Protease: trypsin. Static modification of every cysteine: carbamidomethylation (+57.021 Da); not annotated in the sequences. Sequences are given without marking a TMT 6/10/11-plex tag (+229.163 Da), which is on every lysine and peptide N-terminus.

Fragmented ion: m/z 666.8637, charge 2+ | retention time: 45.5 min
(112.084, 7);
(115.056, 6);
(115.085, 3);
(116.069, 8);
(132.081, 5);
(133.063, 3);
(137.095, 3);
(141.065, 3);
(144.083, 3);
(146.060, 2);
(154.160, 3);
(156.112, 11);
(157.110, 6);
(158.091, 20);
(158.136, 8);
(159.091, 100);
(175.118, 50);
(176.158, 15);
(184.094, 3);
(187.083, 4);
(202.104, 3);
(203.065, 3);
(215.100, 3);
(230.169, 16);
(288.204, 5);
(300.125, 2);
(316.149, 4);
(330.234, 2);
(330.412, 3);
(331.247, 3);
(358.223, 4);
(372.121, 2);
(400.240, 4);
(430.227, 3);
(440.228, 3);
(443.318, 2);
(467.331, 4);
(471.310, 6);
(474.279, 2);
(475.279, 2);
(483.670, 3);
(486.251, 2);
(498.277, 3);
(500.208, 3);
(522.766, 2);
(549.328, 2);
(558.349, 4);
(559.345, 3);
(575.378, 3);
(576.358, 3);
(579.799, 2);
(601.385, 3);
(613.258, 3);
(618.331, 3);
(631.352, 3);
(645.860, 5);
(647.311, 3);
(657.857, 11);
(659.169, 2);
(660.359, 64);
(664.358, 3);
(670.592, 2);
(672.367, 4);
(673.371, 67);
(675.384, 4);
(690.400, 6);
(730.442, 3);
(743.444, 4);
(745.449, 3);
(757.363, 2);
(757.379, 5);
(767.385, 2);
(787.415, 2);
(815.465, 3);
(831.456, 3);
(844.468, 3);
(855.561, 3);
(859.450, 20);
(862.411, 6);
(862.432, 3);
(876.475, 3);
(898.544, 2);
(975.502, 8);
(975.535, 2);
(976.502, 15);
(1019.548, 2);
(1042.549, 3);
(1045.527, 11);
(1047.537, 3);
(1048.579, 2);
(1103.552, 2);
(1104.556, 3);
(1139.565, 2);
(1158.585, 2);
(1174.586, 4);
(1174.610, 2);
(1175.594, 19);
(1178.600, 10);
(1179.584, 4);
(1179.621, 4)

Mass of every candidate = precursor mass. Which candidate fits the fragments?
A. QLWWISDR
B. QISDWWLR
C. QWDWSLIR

QISDWWLR, option B.

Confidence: 99%
Annotated peaks: y1-17 at 158.091, imm. W at 159.091, y1 at 175.118, int. SD at 203.065, whole tag at 230.169, y2 at 288.204, int. ISD at 316.149, a1 at 330.234, b1 at 358.223, a2 at 443.318, b2 at 471.310, y3 at 474.279, int. WWL at 486.251, b3 at 558.349, precursor-18^2+ at 657.857, y4 at 660.359, b4 at 673.371, y5-18 at 757.379, a5 at 831.456, b5 at 859.450, y6 at 862.411, y7 at 975.502, b6 at 1045.527